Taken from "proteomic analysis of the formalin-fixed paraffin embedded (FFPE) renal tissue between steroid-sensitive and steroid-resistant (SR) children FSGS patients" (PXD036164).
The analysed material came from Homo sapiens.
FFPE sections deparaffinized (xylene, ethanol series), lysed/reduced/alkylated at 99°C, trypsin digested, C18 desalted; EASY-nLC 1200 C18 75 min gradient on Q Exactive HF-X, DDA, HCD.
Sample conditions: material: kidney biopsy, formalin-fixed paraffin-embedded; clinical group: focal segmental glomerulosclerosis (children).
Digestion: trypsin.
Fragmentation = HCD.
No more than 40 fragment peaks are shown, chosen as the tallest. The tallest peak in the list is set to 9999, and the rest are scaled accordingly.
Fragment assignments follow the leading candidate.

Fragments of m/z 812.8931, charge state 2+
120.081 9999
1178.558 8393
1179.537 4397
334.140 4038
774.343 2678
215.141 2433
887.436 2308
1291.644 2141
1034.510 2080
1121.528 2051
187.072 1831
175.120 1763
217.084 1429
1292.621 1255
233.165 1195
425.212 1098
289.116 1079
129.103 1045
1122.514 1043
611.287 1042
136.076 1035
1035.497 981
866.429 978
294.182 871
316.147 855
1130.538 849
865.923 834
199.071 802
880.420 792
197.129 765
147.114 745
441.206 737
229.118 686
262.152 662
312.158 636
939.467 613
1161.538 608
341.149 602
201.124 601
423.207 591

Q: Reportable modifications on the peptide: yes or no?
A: Yes, this peptide has carbamidomethylation on E10.

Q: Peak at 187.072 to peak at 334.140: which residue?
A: That is a gap of 147.068, so it matches phenylalanine (F) (residue mass 147.068).

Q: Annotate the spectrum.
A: 175.120 -> y1, 262.152 -> y2, 425.212 -> y3, 611.287 -> y4, 774.343 -> y5, 887.436 -> y6, 1034.510 -> y7, 1121.528 -> y8, 1178.558 -> y9, 1291.644 -> y10, 187.072 -> b2, 334.140 -> b3, 1161.538 -> y9-NH3, 120.081 -> imm F, 136.076 -> imm Y

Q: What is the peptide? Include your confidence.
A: DAFLGSFLYE[+57.0215]YSR
Match confidence: good, 90%

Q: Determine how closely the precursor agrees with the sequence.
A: The computed m/z is 812.8857; the error is therefore +9.1 ppm.